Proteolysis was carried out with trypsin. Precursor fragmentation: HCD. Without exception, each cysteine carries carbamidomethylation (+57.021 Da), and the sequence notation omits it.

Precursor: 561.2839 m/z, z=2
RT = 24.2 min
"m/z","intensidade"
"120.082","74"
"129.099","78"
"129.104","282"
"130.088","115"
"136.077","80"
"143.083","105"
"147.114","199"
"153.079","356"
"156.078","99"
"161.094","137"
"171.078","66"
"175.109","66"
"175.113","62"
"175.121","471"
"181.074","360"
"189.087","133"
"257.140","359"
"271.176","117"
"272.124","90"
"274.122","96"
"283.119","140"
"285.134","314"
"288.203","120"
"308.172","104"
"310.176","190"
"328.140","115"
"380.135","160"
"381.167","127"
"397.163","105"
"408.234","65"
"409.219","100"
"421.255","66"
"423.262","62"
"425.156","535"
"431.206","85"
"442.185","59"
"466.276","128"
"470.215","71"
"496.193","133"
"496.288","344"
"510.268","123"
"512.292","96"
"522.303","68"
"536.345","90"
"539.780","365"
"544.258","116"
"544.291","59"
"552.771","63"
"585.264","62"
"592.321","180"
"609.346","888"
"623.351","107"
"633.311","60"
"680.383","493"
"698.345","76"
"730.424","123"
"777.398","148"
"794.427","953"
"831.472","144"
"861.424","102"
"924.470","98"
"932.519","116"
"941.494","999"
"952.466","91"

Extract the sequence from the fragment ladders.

Given a precursor m/z of 561.2839 and a charge of 2+, the neutral mass equals 1120.553 Da.

y series, C-terminal residue first, counted from water plus a proton (19.018):
y1 175.121: +156.103 = R
y2 288.203: +113.082 = L/I
y4 512.292: +224.089 = a gap that fits H + S (order open)
y5 609.346: +97.054 = P
y6 680.383: +71.037 = A
y7 794.427: +114.044 = N
y8 941.494: +147.067 = F
Last y -> MH+ (whole peptide): 180.07 = H with the terminal +43.01

b series, N-terminal residue first, counted from a proton (1.007):
b1 181.074: +180.067 = H with the terminal +43.01
b2 328.140: +147.066 = F
b3 442.185: +114.045 = N

Together the steps give [+43.0058]-HFNAP[gap 224.089]LR, with each open stretch written as its mass. I and L are not distinguished.

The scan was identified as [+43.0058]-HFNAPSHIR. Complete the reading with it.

224.089 Da is SH, whose residues add up to 224.091.
The peptide's calculated mass is 1120.553 Da.

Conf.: 0.99
Peaks accounted for:
  941.494 y8
  794.427 y7
  609.346 y5
  425.156 b3-NH3
  680.383 y6
  175.121 y1
  181.074 b1
  153.079 a1
  592.321 y5-NH3
  777.398 y7-NH3
  496.193 b4-NH3
  288.203 y2
  271.176 y2-NH3
  328.140 b2
  924.470 y8-NH3
  512.292 y4
  120.082 imm. F
  408.234 y3-NH3
  552.771 prec-NH3(2+)
  442.185 b3